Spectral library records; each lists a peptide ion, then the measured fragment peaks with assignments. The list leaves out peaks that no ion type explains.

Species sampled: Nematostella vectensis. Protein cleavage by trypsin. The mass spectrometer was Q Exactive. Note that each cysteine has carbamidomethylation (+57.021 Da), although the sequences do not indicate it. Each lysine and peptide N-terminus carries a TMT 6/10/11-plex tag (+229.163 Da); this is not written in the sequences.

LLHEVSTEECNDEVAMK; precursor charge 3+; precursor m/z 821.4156
(102.055, 116) = imm(E)
(110.071, 157) = imm(H)
(133.043, 140) = imm(C(cam))
(230.076, 54) = internal-ND
(230.169, 388) = whole tag
(245.075, 40) = internal-DE
(259.091, 45) = internal-EE
(275.079, 64) = internal-CN
(315.258, 52) = a1
(343.253, 150) = b1
(359.118, 42) = internal-NDE
(376.274, 540) = y1
(390.106, 104) = internal-CND
(456.337, 273) = b2
(507.314, 537) = y2
(519.149, 45) = internal-ECND
(565.400, 98) = a3
(578.351, 1000) = y3
(593.395, 449) = b3
(677.419, 371) = y4
(694.442, 146) = a4
(722.437, 925) = b4
(788.451, 70) = y5-H2O
(806.461, 171) = y5
(890.526, 233) = b6-H2O
(908.537, 246) = b6
(921.488, 110) = y6
(991.574, 165) = b7-H2O
(1009.583, 67) = b7
(1035.531, 79) = y7
(1110.631, 71) = a8
(1120.616, 151) = b8-H2O
(1138.626, 235) = b8
(1195.560, 58) = y8
(1249.657, 46) = b9-H2O
(1267.668, 249) = b9
(1427.695, 60) = b10
(1639.749, 67) = b12-NH3
(1656.766, 121) = b12
(1768.787, 50) = b13-NH3
P(correct): 0.99

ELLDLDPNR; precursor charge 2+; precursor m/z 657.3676
(102.055, 25) = imm(E)
(112.087, 24) = imm(R-NH3)
(158.092, 29) = y1-NH3
(175.119, 274) = y1
(212.103, 42) = internal-PN
(230.170, 116) = whole tag
(272.135, 41) = y2-NH3
(289.161, 10) = y2
(331.217, 52) = a1
(359.212, 149) = b1
(368.204, 45) = y3-H2O
(369.187, 129) = y3-NH3
(386.214, 1000) = y3
(444.301, 27) = a2
(472.296, 118) = b2
(484.214, 12) = y4-NH3
(585.380, 61) = b3
(614.324, 59) = y5
(700.406, 258) = b4
(729.351, 11) = y6
(813.490, 49) = b5
(842.433, 15) = y7
(928.517, 395) = b6
(955.516, 21) = y8
P(correct): 0.99

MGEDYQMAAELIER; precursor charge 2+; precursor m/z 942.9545
(102.055, 87) = imm(E)
(104.053, 161) = imm(M)
(136.076, 102) = imm(Y)
(143.081, 140) = internal-AA
(175.118, 1000) = y1
(230.169, 873) = whole tag
(287.134, 102) = y2-NH3
(304.161, 104) = y2
(333.214, 317) = a1
(361.209, 212) = b1
(530.326, 308) = y4
(547.273, 290) = b3
(662.298, 614) = b4
(730.406, 112) = y6
(825.360, 140) = b5
(932.478, 130) = y8
(953.411, 284) = b6
(1084.456, 175) = b7
(1155.490, 261) = b8
(1223.608, 479) = y10
(1338.625, 124) = y11
(1355.568, 218) = b10
(1468.658, 134) = b11
(1524.677, 395) = y13
P(correct): 0.99

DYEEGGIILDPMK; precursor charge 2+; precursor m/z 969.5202
(136.075, 39) = imm(Y)
(230.170, 383) = whole tag
(345.196, 143) = b1
(376.275, 302) = y1
(480.266, 33) = a2
(507.314, 44) = y2
(508.260, 50) = b2
(604.368, 1000) = y3
(609.308, 38) = a3
(637.301, 94) = b3
(719.391, 53) = y4
(738.350, 51) = a4
(766.347, 101) = b4
(823.363, 41) = b5
(832.476, 45) = y5
(880.387, 197) = b6
(945.560, 28) = y6
(960.503, 25) = p-H2O++
(965.471, 84) = a7
(993.470, 219) = b7
(1106.558, 110) = b8
(1219.630, 81) = b9
(1334.663, 407) = b10
P(correct): 0.99

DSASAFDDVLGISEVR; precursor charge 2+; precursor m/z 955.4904
(102.055, 104) = imm(E)
(120.081, 269) = imm(F)
(158.092, 122) = y1-NH3
(175.119, 716) = y1
(230.170, 1000) = whole tag
(257.160, 165) = y2-NH3
(274.187, 775) = y2
(345.196, 544) = b1
(403.230, 95) = y3
(432.229, 307) = b2
(473.236, 111) = y4-NH3
(475.271, 115) = a3
(503.265, 183) = b3
(590.296, 307) = b4
(633.339, 83) = a5
(660.368, 110) = y6
(661.335, 240) = b5
(773.454, 126) = y7
(808.402, 89) = b6
(872.514, 503) = y8
(923.425, 255) = b7
(946.982, 312) = p-NH3++
(987.547, 275) = y9
(1038.453, 370) = b8
(1137.522, 223) = b9
(1249.631, 110) = y11
(1320.666, 93) = y12
(1407.695, 142) = y13
(1565.771, 180) = y15
P(correct): 0.99